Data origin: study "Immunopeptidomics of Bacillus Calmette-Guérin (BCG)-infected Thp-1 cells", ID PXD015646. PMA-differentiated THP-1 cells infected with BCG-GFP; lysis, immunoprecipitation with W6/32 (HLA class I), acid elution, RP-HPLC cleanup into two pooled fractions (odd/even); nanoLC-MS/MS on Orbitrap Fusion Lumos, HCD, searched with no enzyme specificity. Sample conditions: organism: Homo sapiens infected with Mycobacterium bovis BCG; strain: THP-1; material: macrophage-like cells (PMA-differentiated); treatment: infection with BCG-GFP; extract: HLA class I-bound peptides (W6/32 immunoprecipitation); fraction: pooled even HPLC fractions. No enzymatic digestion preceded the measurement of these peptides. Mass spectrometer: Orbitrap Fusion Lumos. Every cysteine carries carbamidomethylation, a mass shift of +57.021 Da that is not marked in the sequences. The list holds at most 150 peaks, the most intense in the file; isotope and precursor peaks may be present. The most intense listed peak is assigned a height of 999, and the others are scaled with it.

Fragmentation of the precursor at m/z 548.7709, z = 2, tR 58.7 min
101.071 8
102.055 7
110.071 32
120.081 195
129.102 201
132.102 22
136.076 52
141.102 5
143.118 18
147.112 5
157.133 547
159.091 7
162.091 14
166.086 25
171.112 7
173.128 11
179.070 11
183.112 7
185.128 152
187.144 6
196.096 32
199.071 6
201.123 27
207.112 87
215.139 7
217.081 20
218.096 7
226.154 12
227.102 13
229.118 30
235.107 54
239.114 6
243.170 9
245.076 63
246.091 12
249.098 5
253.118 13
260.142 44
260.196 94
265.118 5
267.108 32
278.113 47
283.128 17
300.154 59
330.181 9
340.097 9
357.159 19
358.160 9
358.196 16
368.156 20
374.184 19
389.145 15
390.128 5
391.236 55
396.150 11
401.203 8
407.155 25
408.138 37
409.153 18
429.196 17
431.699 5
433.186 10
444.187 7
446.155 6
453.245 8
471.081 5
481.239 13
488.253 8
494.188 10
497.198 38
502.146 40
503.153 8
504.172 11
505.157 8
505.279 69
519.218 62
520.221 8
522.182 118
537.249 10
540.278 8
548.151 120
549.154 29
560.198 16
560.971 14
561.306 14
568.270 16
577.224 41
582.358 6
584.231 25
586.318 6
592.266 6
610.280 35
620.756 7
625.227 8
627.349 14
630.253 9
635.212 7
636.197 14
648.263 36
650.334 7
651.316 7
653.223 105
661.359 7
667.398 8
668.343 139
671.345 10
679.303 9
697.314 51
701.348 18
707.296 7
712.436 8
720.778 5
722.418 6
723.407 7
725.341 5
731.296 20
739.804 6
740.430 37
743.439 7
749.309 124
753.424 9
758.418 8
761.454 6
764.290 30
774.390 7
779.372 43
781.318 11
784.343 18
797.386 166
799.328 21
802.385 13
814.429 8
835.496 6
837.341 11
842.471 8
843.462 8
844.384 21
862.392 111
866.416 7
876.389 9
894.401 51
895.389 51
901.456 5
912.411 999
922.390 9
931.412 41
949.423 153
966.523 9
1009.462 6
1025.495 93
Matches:
1. ALDEYNMKI (confidence 99%)
PTMs: none
Elemental formula: C48H77N11O16S
Precursor error: +0.2 ppm
Observed mass: 1095.527 Da
Fragment ions: 132.102 = y1; 260.196 = y2; 391.236 = y3; 505.279 = y4; 668.343 = y5; 797.386 = y6; 912.411 = y7; 1025.495 = y8; 185.128 = b2; 300.154 = b3; 429.196 = b4; 592.266 = b5; 837.341 = b7; 243.170 = y2-NH3; 488.253 = y4-NH3; 651.316 = y5-NH3; 779.372 = y6-H2O; 894.401 = y7-H2O; 895.389 = y7-NH3; 157.133 = a2; 401.203 = a4; 201.123 = int LD-CO; 217.081 = int DE-CO; 218.096 = int NM-CO; 229.118 = int LD; 245.076 = int DE; 246.091 = int NM; 260.142 = int MK; 278.113 = int YN; 358.160 = int LDE; 374.184 = int NMK; 389.145 = int EYN-H2O; 390.128 = int DEY-H2O; 407.155 = int EYN; 408.138 = int DEY; 409.153 = int YNM; 522.182 = int DEYN; 537.249 = int YNMK; 102.055 = immonium E; 136.076 = immonium Y